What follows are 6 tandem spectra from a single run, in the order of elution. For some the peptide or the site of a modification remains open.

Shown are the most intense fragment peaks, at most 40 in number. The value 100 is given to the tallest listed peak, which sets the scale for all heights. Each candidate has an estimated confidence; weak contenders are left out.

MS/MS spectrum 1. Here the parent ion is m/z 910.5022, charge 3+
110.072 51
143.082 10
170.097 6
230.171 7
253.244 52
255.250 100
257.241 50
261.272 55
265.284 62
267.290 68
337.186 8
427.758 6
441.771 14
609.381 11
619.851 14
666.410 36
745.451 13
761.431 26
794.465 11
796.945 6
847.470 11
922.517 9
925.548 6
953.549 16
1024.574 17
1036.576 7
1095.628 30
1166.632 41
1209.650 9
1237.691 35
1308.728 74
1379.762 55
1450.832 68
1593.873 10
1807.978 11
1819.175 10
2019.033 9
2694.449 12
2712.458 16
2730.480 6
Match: [TMTpro]-LAQQHAAAAAAAAAATNQQGSAK[TMTpro]
Confidence: 0.99
Alternatives: none close
PTMs: a TMTpro tag on the N-terminus and a TMTpro tag on K23; Elemental formula: C103[13C]14H195N33[15N]4O37; Cleavages seen: 15 of 22; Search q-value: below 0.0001; Precursor neutral mass: 2728.485 Da
Marked peaks:
110.072 51 imm H
143.082 10 internal-AA
170.097 6 ?
230.171 7 ?
253.244 52 ?
255.250 100 ?
257.241 50 ?
261.272 55 ?
265.284 62 ?
267.290 68 ?
337.186 8 ?
427.758 6 ?
441.771 14 ?
609.381 11 y3
619.851 14 ?
666.410 36 y4
745.451 13 b4
761.431 26 b14^2+
794.465 11 y5
796.945 6 b15^2+
847.470 11 b16^2+
922.517 9 y6
925.548 6 a6
953.549 16 b6
1024.574 17 b7
1036.576 7 y7
1095.628 30 b8
1166.632 41 ?
1209.650 9 ?
1237.691 35 b10
1308.728 74 b11
1379.762 55 b12
1450.832 68 b13
1593.873 10 ?
1807.978 11 b17
1819.175 10 ?
2019.033 9 ?
2694.449 12 ?
2712.458 16 ?
2730.480 6 ?

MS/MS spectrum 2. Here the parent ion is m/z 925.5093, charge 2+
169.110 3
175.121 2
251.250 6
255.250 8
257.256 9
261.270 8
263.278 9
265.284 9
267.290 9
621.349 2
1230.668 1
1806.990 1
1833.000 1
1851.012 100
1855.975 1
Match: [TMTpro]-GSTAPVGGGSFPAITAR
Confidence: 0.60
Alternatives: none close
Precursor neutral mass: 1849.004 Da
Marked peaks:
169.110 3 ?
175.121 2 y1
251.250 6 ?
255.250 8 ?
257.256 9 ?
261.270 8 ?
263.278 9 ?
265.284 9 ?
267.290 9 ?
621.349 2 b4
1230.668 1 ?
1806.990 1 ?
1833.000 1 ?
1851.012 100 ?
1855.975 1 ?

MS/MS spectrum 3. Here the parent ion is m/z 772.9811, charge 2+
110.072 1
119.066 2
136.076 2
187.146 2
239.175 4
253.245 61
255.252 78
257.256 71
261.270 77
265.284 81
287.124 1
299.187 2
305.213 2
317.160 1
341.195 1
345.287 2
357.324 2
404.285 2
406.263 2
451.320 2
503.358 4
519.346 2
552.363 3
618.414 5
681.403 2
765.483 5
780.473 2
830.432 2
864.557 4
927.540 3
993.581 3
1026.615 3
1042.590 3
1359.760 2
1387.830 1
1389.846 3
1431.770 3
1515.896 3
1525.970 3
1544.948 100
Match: [TMTpro]-TIVFVETK[TMTpro]
Confidence: 0.45
Alternatives: [TMTpro]-TLVFVETK[TMTpro] 0.45
The I/L forms fit the peaks equally well.
Precursor neutral mass: 1543.948 Da
Marked peaks for the first candidate:
110.072 1 ?
119.066 2 ?
136.076 2 ?
187.146 2 ?
239.175 4 ?
253.245 61 ?
255.252 78 ?
257.256 71 ?
261.270 77 ?
265.284 81 ?
287.124 1 ?
299.187 2 ?
305.213 2 whole tag
317.160 1 ?
341.195 1 ?
345.287 2 ?
357.324 2 ?
404.285 2 ?
406.263 2 b1
451.320 2 y1
503.358 4 ?
519.346 2 b2
552.363 3 y2
618.414 5 b3
681.403 2 y3
765.483 5 b4
780.473 2 y4
830.432 2 ?
864.557 4 b5
927.540 3 y5
993.581 3 b6
1026.615 3 y6
1042.590 3 ?
1359.760 2 ?
1387.830 1 ?
1389.846 3 ?
1431.770 3 ?
1515.896 3 ?
1525.970 3 ?
1544.948 100 prec

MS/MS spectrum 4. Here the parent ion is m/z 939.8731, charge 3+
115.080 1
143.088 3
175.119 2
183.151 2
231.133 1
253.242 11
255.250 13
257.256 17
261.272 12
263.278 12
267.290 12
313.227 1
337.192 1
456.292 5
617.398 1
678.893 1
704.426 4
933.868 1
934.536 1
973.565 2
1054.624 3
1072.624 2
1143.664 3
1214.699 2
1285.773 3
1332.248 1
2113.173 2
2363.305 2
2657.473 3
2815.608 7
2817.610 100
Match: [TMTpro]-LAGASPATVAAAAAVGSGSK[TMTpro]DPLAR
Confidence: 0.90
Alternatives: none close
PTMs: a TMTpro tag on the N-terminus and a TMTpro tag on K20; Elemental formula: C110[13C]14H211N31[15N]4O38; Cleavages seen: 8 of 24; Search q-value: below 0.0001; Precursor neutral mass: 2816.597 Da
Marked peaks:
115.080 1 ?
143.088 3 ?
175.119 2 y1
183.151 2 ?
231.133 1 ?
253.242 11 ?
255.250 13 ?
257.256 17 ?
261.272 12 ?
263.278 12 ?
267.290 12 ?
313.227 1 ?
337.192 1 ?
456.292 5 y4
617.398 1 b4
678.893 1 ?
704.426 4 b5
933.868 1 prec-H2O^3+
934.536 1 ?
973.565 2 b8
1054.624 3 b9-H2O
1072.624 2 b9
1143.664 3 b10
1214.699 2 b11
1285.773 3 ?
1332.248 1 ?
2113.173 2 ?
2363.305 2 ?
2657.473 3 ?
2815.608 7 ?
2817.610 100 prec

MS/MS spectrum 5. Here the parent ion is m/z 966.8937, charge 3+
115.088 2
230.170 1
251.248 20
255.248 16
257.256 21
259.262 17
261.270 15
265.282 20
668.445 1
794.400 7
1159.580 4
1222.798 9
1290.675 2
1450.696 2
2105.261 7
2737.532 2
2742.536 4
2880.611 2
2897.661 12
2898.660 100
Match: [TMTpro]-C[Carbamidomethyl]ITDPQTGLC[Carbamidomethyl]LLPLK[TMTpro]EK[TMTpro]
Confidence: 0.90
Alternatives: none close
PTMs: a TMTpro tag on the N-terminus, carbamidomethylation on C1, carbamidomethylation on C10, a TMTpro tag on K15 and a TMTpro tag on K17; Elemental formula: C110[13C]21H223N25[15N]6O36S2; Cleavages seen: 5 of 16; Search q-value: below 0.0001; Precursor neutral mass: 2897.659 Da
Marked peaks:
115.088 2 ?
230.170 1 ?
251.248 20 ?
255.248 16 ?
257.256 21 ?
259.262 17 ?
261.270 15 ?
265.282 20 ?
668.445 1 y6^2+
794.400 7 b4
1159.580 4 b8-H2O
1222.798 9 y5
1290.675 2 b9
1450.696 2 b10
2105.261 7 y13
2737.532 2 ?
2742.536 4 ?
2880.611 2 ?
2897.661 12 ?
2898.660 100 prec

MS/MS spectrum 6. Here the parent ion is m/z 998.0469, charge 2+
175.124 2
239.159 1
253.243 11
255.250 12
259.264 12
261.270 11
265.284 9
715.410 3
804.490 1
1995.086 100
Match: [TMTpro]-ILC[Carbamidomethyl]LFDVDGTLTPAR
Confidence: 0.60
Alternatives: none close
Precursor neutral mass: 1994.079 Da
Marked peaks:
175.124 2 ?
239.159 1 ?
253.243 11 ?
255.250 12 ?
259.264 12 ?
261.270 11 ?
265.284 9 ?
715.410 3 y7
804.490 1 b4
1995.086 100 prec

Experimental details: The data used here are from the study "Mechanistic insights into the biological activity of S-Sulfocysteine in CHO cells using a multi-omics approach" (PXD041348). Sample organism: Cricetulus griseus. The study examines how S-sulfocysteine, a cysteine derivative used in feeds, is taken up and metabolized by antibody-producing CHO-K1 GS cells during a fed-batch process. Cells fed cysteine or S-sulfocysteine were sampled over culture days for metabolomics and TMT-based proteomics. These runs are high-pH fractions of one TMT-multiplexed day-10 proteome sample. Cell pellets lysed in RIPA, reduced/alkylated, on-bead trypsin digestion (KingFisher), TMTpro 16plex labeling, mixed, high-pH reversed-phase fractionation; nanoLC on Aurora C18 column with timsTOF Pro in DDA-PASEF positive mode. Recorded for this sample: run type: fraction series; strain: CHO-K1 GS; material: cells; extract: tryptic peptides, high pH reversed-phase fraction; fraction: fraction 4. Digested with trypsin. Spectra from timsTOF Pro.